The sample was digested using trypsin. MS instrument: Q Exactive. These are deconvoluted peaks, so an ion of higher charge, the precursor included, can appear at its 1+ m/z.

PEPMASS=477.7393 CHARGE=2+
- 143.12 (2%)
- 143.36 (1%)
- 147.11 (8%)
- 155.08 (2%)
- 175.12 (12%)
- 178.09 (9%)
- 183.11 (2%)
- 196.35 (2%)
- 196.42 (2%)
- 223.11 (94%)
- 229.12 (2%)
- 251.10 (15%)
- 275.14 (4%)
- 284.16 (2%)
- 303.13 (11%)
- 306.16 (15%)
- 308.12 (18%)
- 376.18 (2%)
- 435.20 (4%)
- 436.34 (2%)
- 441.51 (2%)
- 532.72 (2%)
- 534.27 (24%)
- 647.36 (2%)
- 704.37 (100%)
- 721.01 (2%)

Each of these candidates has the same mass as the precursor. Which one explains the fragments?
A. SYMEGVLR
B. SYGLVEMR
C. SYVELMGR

B, SYGLVEMR.

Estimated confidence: very strong
Peaks accounted for: 704.37: y_6; 223.11: a_2; 534.27: y_4; 308.12: b_3; 306.16: y_2; 251.10: b_2; 175.12: y_1; 435.20: y_3; 647.36: y_5; 229.12: int(VE)